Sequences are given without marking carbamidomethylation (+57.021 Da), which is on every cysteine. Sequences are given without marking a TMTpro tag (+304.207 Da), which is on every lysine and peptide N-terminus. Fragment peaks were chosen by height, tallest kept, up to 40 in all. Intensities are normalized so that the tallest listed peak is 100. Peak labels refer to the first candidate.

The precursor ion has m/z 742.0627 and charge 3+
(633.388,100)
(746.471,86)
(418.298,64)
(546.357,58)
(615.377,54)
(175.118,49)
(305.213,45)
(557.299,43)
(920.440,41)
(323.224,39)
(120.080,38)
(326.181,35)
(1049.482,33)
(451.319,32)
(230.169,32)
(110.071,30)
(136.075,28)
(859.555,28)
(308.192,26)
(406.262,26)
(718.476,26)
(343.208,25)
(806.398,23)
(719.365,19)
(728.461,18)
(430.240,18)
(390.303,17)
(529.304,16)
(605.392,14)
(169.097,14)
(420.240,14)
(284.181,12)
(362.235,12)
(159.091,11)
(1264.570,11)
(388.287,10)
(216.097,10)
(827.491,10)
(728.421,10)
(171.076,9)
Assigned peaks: 175.118 (y1), 343.208 (y3), 430.240 (y4), 719.365 (y7), 806.398 (y8), 920.440 (y9), 1049.482 (y10), 1264.570 (y12), 418.298 (b1), 546.357 (b2), 633.388 (b3), 746.471 (b4), 859.555 (b5), 326.181 (y3-NH3), 615.377 (b3-H2O), 728.461 (b4-H2O), 390.303 (a1), 605.392 (a3), 718.476 (a4), 169.097 (internal PA), 216.097 (internal QS), 305.213 (cleaved tag)
Putative IDs:
#1 LQSLLTSQENSSTTSPAR	0.99
Monoisotopic mass: 2223.1667 Da
Explained intensity: 66%
Bonds covered: 13 of 17
Stretches of unproven order: S7-Q8, S12-T14, P16-A17

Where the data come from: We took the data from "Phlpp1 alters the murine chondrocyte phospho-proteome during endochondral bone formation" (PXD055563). Sample: Mus musculus. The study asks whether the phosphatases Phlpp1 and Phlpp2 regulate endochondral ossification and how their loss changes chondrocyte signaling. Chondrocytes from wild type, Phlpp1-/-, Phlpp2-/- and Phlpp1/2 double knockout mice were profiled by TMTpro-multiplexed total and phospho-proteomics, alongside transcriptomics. The enzyme used for digestion was trypsin. The spectra were recorded on Orbitrap Fusion Lumos.